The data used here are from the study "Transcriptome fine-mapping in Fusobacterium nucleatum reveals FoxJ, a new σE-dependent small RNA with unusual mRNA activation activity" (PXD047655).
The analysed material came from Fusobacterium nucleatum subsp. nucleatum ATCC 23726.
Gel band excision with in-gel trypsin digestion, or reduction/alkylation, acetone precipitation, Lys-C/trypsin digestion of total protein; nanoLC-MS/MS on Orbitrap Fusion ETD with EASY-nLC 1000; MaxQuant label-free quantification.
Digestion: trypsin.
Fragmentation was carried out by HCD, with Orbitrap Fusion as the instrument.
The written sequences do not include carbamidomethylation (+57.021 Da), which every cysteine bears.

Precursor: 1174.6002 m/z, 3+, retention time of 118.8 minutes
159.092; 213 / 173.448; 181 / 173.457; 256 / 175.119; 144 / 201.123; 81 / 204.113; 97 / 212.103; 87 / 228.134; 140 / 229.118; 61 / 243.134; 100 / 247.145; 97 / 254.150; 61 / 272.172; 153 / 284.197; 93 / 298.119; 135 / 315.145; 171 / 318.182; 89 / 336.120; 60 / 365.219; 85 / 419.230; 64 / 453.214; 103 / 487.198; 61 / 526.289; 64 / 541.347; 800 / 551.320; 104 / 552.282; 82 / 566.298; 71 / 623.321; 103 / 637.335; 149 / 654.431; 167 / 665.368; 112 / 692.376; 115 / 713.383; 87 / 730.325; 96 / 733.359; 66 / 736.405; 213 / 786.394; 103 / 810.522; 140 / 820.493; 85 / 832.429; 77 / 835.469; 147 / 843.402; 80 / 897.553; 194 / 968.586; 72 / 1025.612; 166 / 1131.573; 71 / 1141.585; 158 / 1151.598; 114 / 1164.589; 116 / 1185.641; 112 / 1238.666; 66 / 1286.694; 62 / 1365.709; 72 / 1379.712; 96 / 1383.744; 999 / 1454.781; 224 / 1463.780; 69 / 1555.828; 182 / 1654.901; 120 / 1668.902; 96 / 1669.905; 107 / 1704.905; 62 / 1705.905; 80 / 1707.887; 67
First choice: VFAYALAVSEENASMGQVVTAPTCGASGVIPGVLR (prob. 99%)
PTMs: only the fixed ones | Molecular formula: C154H249N41O49S2 | Error: +2.7 ppm | Backbone bonds with an ion: 19 of 34 | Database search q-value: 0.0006 | Protein: L-serine ammonia-lyase (sdaA, D5RCJ4) | Location: 213-247 | Organism: Fusobacterium nucleatum | Neutral mass: 3520.779 Da
Ions assigned:
159.092; 213 none / 173.448; 181 none / 173.457; 256 none / 175.119; 144 y1 / 201.123; 81 int. VT / 204.113; 97 none / 212.103; 87 none / 228.134; 140 int. QV / 229.118; 61 none / 243.134; 100 none / 247.145; 97 b2 / 254.150; 61 int. PGV / 272.172; 153 none / 284.197; 93 int. LAV / 298.119; 135 none / 315.145; 171 none / 318.182; 89 b3 / 336.120; 60 none / 365.219; 85 none / 419.230; 64 int. AYAL / 453.214; 103 int. FAYA / 487.198; 61 int. PTCGA / 526.289; 64 none / 541.347; 800 y5 / 551.320; 104 none / 552.282; 82 b5 / 566.298; 71 none / 623.321; 103 none / 637.335; 149 none / 654.431; 167 y6 / 665.368; 112 b6 / 692.376; 115 y14^2 / 713.383; 87 none / 730.325; 96 none / 733.359; 66 none / 736.405; 213 b7 / 786.394; 103 none / 810.522; 140 y8 / 820.493; 85 none / 832.429; 77 none / 835.469; 147 b8 / 843.402; 80 none / 897.553; 194 y9 / 968.586; 72 y10 / 1025.612; 166 y11 / 1131.573; 71 none / 1141.585; 158 none / 1151.598; 114 none / 1164.589; 116 none / 1185.641; 112 y12 / 1238.666; 66 none / 1286.694; 62 y13 / 1365.709; 72 none / 1379.712; 96 none / 1383.744; 999 y14 / 1454.781; 224 y15 / 1463.780; 69 none / 1555.828; 182 y16 / 1654.901; 120 y17 / 1668.902; 96 none / 1669.905; 107 none / 1704.905; 62 none / 1705.905; 80 none / 1707.887; 67 none